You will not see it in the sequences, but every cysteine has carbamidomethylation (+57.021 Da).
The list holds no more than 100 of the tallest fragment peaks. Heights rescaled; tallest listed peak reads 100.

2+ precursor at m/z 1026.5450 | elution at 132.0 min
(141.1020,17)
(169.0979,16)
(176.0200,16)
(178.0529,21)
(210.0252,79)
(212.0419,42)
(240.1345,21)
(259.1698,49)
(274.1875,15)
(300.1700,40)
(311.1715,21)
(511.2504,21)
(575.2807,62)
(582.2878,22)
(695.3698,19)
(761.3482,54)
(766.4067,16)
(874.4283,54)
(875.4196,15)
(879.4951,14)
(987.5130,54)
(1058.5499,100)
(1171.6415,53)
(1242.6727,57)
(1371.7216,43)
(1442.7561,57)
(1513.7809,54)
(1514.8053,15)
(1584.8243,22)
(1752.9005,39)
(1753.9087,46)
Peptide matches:
1) LWPAAAAEALALLADGDEVR 0.99
Molecular formula: C92H146N24O29
Mass error: +3.3 ppm
Matched intensity: 73%
Interpreted peaks: 141.10 -> PA-CO internal, 169.10 -> PA internal, 240.13 -> PAA internal, 274.19 -> y(2)+, 300.17 -> b(2)+, 311.17 -> PAAA internal, 511.25 -> PAAAAE internal, 575.28 -> y(5)+, 761.35 -> y(7)+, 874.43 -> y(8)+, 987.51 -> y(9)+, 1058.55 -> y(10)+, 1171.64 -> y(11)+, 1242.67 -> y(12)+, 1371.72 -> y(13)+, 1442.76 -> y(14)+, 1513.78 -> y(15)+, 1584.82 -> y(16)+, 1752.90 -> y(18)+, 1753.91 -> y(18)+ isotope

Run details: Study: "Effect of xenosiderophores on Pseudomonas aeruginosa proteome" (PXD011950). Sample species: Pseudomonas aeruginosa PAO1. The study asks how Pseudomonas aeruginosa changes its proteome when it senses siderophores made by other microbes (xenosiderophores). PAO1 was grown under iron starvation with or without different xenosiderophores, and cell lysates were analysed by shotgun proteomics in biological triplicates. Sample details: strain: PAO1; material: cell lysate; medium: iron-starvation medium. Proteolysis: trypsin. Instrument for these spectra: Q Exactive.